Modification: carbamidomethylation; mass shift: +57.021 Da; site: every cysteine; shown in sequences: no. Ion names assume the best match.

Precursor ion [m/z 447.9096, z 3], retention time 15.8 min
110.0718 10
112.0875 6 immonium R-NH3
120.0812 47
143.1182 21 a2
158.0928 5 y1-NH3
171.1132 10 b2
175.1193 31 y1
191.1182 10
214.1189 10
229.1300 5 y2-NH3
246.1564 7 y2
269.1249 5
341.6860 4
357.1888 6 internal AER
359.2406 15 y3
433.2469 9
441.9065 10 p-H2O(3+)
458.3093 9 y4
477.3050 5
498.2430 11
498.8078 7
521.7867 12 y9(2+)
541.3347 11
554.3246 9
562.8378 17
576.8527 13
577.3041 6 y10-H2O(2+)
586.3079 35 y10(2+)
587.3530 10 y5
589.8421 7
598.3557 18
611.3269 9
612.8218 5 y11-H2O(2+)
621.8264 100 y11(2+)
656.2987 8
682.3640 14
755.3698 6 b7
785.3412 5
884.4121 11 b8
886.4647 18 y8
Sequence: VAERPSDEVLAR
Posterior probability: 99%
Other candidates: none found
Mods: none; Molecular formula: C56H96N18O20; Calculated monoisotopic mass: 1340.7048 Da; Error: +1.6 ppm; Backbone bonds with an ion: 9 of 11; Organism: Candidatus Nitrospira; Neutral mass: 1340.707 Da

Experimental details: The sample material stems from Candidatus Nitrospira inopinata. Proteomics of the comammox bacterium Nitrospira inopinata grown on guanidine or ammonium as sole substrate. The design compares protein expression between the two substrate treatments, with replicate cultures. Cleavage enzyme: trypsin. Acquired on Q Exactive HF with HCD.